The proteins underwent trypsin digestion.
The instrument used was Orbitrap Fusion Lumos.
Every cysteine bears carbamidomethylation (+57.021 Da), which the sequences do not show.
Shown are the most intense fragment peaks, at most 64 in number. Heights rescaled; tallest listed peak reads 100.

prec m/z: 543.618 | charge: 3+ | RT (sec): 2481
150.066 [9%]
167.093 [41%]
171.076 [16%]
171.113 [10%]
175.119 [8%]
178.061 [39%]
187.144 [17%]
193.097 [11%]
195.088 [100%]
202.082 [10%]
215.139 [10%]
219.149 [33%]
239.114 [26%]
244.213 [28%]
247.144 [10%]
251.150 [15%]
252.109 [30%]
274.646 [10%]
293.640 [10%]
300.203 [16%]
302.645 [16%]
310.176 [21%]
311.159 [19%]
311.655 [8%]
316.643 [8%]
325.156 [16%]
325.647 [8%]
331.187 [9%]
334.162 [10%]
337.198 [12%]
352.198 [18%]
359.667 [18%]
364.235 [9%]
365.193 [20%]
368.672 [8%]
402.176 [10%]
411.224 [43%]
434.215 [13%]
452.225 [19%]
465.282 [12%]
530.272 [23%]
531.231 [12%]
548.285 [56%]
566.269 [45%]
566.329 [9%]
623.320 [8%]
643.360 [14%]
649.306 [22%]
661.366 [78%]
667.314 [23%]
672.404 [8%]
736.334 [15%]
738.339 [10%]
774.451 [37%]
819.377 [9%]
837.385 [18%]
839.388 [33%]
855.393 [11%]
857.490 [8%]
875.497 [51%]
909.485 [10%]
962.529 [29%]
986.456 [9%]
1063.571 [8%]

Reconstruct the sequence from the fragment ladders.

The precursor at m/z 543.618 with charge 3+ has a neutral mass of 1627.832 Da.

Take water plus a proton (19.018) as the start and read the y series from the C-terminus:
y2 310.176: +291.158 = a gap, perhaps K + Y
y3 411.224: +101.048 = T
y4 548.285: +137.061 = H
y5 661.366: +113.081 = L/I
y6 774.451: +113.085 = L/I
y7 875.497: +101.046 = T
y8 962.529: +87.032 = S
y9 1063.571: +101.042 = T
From the final y ion to the full peptide (MH+): 565.27 = a gap, not read here

In the b series, reading runs from the N-terminus and begins at a proton (1.007):
b2 195.088: +194.081 = a gap, perhaps G + H
b3 252.109: +57.021 = G
b4 365.193: +113.084 = L/I
b5 452.225: +87.032 = S
b6 566.269: +114.044 = N
b7 667.314: +101.045 = T
b9 855.393: +188.079 = a gap, perhaps G + M, or S + T

These singly charged ions give only part of the sequence: <gap 194.081>GLSNTSTLLHT<gap 291.158>. I and L are not distinguished.

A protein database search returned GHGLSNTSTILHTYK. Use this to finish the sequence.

Gap 194.081 -> GH (194.080)
Gap 291.158 -> YK (291.158)
Peptide mass: 1627.832 Da (calculated).

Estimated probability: 0.99
Peak assignments: a2 167.093 | internal GL 171.113 | internal TI-CO 187.144 | b2 195.088 | internal SN 202.082 | internal TI 215.139 | internal HT 239.114 | internal LH 251.150 | b3 252.109 | y4^2+ 274.646 | y2 310.176 | b7-H2O^2+ 325.156 | b7-NH3^2+ 325.647 | y5^2+ 331.187 | b7^2+ 334.162 | a4 337.198 | internal LHT 352.198 | internal ILH 364.235 | b4 365.193 | b8-H2O^2+ 368.672 | internal HTY 402.176 | y3 411.224 | b5-H2O 434.215 | b5 452.225 | internal TILH 465.282 | y4-H2O 530.272 | y4 548.285 | b6 566.269 | y5-H2O 643.360 | b7-H2O 649.306 | y5 661.366 | b7 667.314 | b8-H2O 736.334 | y6 774.451 | b9-H2O 837.385 | b9 855.393 | y7-H2O 857.490 | y7 875.497 | y8 962.529 | y9 1063.571